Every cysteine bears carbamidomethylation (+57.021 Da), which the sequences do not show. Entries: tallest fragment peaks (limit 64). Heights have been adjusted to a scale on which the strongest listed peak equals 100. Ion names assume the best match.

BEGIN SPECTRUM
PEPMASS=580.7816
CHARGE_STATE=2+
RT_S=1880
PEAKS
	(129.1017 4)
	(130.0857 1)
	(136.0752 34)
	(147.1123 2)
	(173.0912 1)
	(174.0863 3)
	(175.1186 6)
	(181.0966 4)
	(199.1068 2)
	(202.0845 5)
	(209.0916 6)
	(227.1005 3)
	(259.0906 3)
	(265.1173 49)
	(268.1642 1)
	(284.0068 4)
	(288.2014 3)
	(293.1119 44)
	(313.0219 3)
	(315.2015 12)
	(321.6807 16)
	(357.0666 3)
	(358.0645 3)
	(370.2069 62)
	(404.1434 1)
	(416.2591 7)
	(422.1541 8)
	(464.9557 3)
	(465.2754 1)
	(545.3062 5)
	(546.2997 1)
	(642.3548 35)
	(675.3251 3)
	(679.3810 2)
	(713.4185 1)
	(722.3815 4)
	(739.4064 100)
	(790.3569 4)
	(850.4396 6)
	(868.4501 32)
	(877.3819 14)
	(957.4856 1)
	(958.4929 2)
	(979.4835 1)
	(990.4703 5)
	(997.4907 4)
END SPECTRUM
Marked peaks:
y1 +R	175.1186
y2 +L	288.2014
y3 +Q	416.2591
y4 +E	545.3062
y5 +P	642.3548
y5++	321.6807
y6 +P	739.4064
y6++	370.2069
y7 +E	868.4501
y8 +E	997.4907
b2 +YE	293.1119
b3 +E	422.1541
y6-NH3	722.3815
y7-H2O	850.4396
y8-H2O	979.4835
b3-H2O	404.1434
a2	265.1173
internal EP-CO	199.1068
internal EP-H2O	209.0916
internal EP	227.1005
internal EE	259.0906
immonium Y	136.0752
Sequence: YEEPPEQLR, probability 99%
Monoisotopic mass: 1159.5510 Da
Mass error: -2.0 ppm
Precursor neutral mass: 1159.549 Da
Residues the ladder does not order: none

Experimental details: The sample comes from Homo sapiens. Tandem mass spectra were obtained by HCD.